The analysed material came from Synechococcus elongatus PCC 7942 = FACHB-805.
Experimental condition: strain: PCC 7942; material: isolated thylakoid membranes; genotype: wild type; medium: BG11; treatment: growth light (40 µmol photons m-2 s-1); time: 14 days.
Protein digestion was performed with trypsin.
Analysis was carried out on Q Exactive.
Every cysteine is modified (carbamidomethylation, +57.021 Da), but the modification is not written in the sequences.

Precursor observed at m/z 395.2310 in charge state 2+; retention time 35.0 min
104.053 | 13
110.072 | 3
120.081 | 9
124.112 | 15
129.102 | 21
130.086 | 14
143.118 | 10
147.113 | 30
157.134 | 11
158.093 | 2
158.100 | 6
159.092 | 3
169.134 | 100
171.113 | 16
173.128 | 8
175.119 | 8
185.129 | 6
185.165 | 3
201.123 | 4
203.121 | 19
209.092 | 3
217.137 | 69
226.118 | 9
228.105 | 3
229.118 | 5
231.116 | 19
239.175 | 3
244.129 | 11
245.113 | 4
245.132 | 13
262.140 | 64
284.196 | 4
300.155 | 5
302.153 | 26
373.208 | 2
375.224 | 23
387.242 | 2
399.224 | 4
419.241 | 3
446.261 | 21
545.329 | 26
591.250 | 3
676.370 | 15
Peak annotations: [(147.113, "y1 +K"), (262.140, "y2 +D"), (375.224, "y3 +I"), (446.261, "y4 +A"), (545.329, "y5 +V"), (676.370, "y6 +M"), (245.132, "b2 +IM"), (129.102, "y1-H2O"), (130.086, "y1-NH3"), (244.129, "y2-H2O"), (245.113, "y2-NH3"), (217.137, "a2"), (143.118, "int. VA-CO"), (157.134, "int. AI-CO"), (171.113, "int. VA"), (185.129, "int. AI"), (201.123, "int. ID-CO"), (203.121, "int. MV-CO"), (229.118, "int. ID"), (231.116, "int. MV"), (284.196, "int. VAI"), (300.155, "int. AID"), (302.153, "int. MVA"), (399.224, "int. VAID"), (104.053, "Imm-M")]
Suggested sequence: IMVAIDK, 0.99
Mods: none
Theoretical neutral mass: 788.4466 Da
Error: +1.1 ppm
Observed mass: 788.447 Da
Order not fixed by the main ion series: none